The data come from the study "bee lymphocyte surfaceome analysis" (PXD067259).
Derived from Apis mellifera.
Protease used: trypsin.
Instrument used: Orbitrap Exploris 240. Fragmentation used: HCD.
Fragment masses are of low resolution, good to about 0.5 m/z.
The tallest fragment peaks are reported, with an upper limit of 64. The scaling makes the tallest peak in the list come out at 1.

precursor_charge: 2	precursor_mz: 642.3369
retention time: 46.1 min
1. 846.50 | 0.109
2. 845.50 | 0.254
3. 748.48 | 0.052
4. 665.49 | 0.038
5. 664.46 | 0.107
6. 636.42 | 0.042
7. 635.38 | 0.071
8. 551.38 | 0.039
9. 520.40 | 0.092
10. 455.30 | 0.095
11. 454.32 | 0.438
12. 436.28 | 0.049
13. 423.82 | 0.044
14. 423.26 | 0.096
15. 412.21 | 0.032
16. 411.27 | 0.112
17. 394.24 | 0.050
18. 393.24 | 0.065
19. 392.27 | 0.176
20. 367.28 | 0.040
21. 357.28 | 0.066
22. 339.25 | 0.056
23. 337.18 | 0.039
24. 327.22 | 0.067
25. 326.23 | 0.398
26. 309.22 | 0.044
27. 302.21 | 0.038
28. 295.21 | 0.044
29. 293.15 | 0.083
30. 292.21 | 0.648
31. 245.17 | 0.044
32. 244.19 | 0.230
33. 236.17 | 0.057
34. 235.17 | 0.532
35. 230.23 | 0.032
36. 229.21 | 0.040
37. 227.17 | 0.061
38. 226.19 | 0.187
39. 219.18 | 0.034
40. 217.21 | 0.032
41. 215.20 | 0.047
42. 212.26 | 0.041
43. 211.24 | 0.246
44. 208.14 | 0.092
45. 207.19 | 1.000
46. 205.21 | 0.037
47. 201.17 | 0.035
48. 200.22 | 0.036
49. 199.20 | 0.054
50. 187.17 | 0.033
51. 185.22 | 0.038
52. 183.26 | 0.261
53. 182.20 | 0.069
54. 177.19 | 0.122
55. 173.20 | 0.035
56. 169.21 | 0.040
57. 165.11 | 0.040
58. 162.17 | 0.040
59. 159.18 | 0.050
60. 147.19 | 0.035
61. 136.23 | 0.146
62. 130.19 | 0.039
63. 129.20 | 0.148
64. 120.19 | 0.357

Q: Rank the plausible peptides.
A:
* SFGFPLDKPLY - 99%

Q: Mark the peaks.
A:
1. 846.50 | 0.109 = y7 isotope
2. 845.50 | 0.254 = y7
3. 748.48 | 0.052 = y6
4. 665.49 | 0.038 = unknown
5. 664.46 | 0.107 = unknown
6. 636.42 | 0.042 = unknown
7. 635.38 | 0.071 = y5
8. 551.38 | 0.039 = unknown
9. 520.40 | 0.092 = y4
10. 455.30 | 0.095 = unknown
11. 454.32 | 0.438 = unknown
12. 436.28 | 0.049 = unknown
13. 423.82 | 0.044 = unknown
14. 423.26 | 0.096 = y7^2
15. 412.21 | 0.032 = unknown
16. 411.27 | 0.112 = a4
17. 394.24 | 0.050 = unknown
18. 393.24 | 0.065 = y3 isotope
19. 392.27 | 0.176 = y3
20. 367.28 | 0.040 = unknown
21. 357.28 | 0.066 = unknown
22. 339.25 | 0.056 = unknown
23. 337.18 | 0.039 = unknown
24. 327.22 | 0.067 = unknown
25. 326.23 | 0.398 = unknown
26. 309.22 | 0.044 = unknown
27. 302.21 | 0.038 = unknown
28. 295.21 | 0.044 = y2
29. 293.15 | 0.083 = unknown
30. 292.21 | 0.648 = b3
31. 245.17 | 0.044 = unknown
32. 244.19 | 0.230 = unknown
33. 236.17 | 0.057 = unknown
34. 235.17 | 0.532 = b2
35. 230.23 | 0.032 = unknown
36. 229.21 | 0.040 = unknown
37. 227.17 | 0.061 = unknown
38. 226.19 | 0.187 = unknown
39. 219.18 | 0.034 = unknown
40. 217.21 | 0.032 = b2-H2O
41. 215.20 | 0.047 = unknown
42. 212.26 | 0.041 = unknown
43. 211.24 | 0.246 = unknown
44. 208.14 | 0.092 = unknown
45. 207.19 | 1.000 = a2
46. 205.21 | 0.037 = unknown
47. 201.17 | 0.035 = unknown
48. 200.22 | 0.036 = unknown
49. 199.20 | 0.054 = unknown
50. 187.17 | 0.033 = unknown
51. 185.22 | 0.038 = unknown
52. 183.26 | 0.261 = unknown
53. 182.20 | 0.069 = y1
54. 177.19 | 0.122 = unknown
55. 173.20 | 0.035 = unknown
56. 169.21 | 0.040 = unknown
57. 165.11 | 0.040 = unknown
58. 162.17 | 0.040 = unknown
59. 159.18 | 0.050 = unknown
60. 147.19 | 0.035 = unknown
61. 136.23 | 0.146 = immonium Y
62. 130.19 | 0.039 = unknown
63. 129.20 | 0.148 = unknown
64. 120.19 | 0.357 = immonium F